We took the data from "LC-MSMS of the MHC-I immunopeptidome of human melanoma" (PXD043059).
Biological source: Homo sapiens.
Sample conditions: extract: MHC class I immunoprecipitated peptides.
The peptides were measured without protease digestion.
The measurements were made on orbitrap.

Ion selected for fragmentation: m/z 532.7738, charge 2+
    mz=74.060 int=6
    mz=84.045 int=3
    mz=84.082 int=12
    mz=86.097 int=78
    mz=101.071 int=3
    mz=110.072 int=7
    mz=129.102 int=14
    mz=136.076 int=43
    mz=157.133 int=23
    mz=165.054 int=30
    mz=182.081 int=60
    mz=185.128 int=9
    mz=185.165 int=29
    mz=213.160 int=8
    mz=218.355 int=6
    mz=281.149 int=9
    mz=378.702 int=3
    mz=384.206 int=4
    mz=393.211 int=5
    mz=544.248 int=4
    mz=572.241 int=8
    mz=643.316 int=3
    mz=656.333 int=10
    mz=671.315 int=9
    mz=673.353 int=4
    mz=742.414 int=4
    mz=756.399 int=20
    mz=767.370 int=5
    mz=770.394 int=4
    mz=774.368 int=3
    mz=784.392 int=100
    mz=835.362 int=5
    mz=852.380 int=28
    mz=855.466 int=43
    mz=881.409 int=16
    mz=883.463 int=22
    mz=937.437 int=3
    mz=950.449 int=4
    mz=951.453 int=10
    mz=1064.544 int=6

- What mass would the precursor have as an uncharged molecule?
  Multiplying (m/z − 1.00728) by 2 gives a neutral mass of 1063.533 Da.

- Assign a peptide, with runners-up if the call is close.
  #1 LVDRDGQVY, secure

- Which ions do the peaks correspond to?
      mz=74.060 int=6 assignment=unassigned
    mz=84.045 int=3 assignment=Imm-Q-NH3
    mz=84.082 int=12 assignment=unassigned
    mz=86.097 int=78 assignment=Imm-L/I
    mz=101.071 int=3 assignment=Imm-Q
    mz=110.072 int=7 assignment=unassigned
    mz=129.102 int=14 assignment=unassigned
    mz=136.076 int=43 assignment=Imm-Y
    mz=157.133 int=23 assignment=unassigned
    mz=165.054 int=30 assignment=unassigned
    mz=182.081 int=60 assignment=y1
    mz=185.128 int=9 assignment=unassigned
    mz=185.165 int=29 assignment=a2
    mz=213.160 int=8 assignment=b2
    mz=218.355 int=6 assignment=unassigned
    mz=281.149 int=9 assignment=y2
    mz=378.702 int=3 assignment=unassigned
    mz=384.206 int=4 assignment=unassigned
    mz=393.211 int=5 assignment=unassigned
    mz=544.248 int=4 assignment=unassigned
    mz=572.241 int=8 assignment=unassigned
    mz=643.316 int=3 assignment=unassigned
    mz=656.333 int=10 assignment=b6
    mz=671.315 int=9 assignment=unassigned
    mz=673.353 int=4 assignment=unassigned
    mz=742.414 int=4 assignment=unassigned
    mz=756.399 int=20 assignment=a7
    mz=767.370 int=5 assignment=b7-NH3
    mz=770.394 int=4 assignment=unassigned
    mz=774.368 int=3 assignment=unassigned
    mz=784.392 int=100 assignment=b7
    mz=835.362 int=5 assignment=y7-NH3
    mz=852.380 int=28 assignment=y7
    mz=855.466 int=43 assignment=a8
    mz=881.409 int=16 assignment=unassigned
    mz=883.463 int=22 assignment=b8
    mz=937.437 int=3 assignment=unassigned
    mz=950.449 int=4 assignment=unassigned
    mz=951.453 int=10 assignment=y8
    mz=1064.544 int=6 assignment=unassigned

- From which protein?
  MORN repeat-containing protein 1 (MORN1, Q5T089), residues 124 to 132.

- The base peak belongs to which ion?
  At m/z 784.392 the ion is b7, which denotes the first 7 residues (LVDRDGQ), charge 1+.

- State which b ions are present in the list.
  b2, b6, b7 and b8.

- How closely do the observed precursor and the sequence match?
  Calc. m/z 532.7722, error +3.0 ppm.